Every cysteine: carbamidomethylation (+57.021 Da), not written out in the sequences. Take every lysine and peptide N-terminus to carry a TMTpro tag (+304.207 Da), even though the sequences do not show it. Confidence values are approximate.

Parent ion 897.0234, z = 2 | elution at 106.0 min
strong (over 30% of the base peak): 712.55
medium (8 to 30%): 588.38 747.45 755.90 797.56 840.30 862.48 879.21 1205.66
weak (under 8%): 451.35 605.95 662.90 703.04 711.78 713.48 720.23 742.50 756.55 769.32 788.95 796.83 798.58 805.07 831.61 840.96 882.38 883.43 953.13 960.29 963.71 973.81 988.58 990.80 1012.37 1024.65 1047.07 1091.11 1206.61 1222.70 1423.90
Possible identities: {"AIVPILLDANVSTY": "90%"}
Theoretical neutral mass: 1792.0307 Da | Precursor mass error: +0.9 ppm | Bond coverage: 4 of 13 | Protein match: Syntaxin-binding protein 1 (STXBP1, P61764) | Taxon: Homo sapiens | Precursor neutral mass: 1792.032 Da | Residues the ladder does not order: A1-V3, P4-L6, D8-V11, S12-Y14
Peak annotations:
  769.32 y7
  882.38 y8
  1205.66 y11
  588.38 b3
  1024.65 b7
  1423.90 b11
  1206.61 y11+i

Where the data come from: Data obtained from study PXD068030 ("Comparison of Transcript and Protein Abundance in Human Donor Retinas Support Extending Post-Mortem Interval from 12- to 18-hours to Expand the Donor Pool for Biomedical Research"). The biological source of the sample is Homo sapiens. Protein digestion was performed with trypsin. MS instrument: Orbitrap Eclipse | fragmentation: CID. The fragment scans are low resolution (about ±0.5 m/z).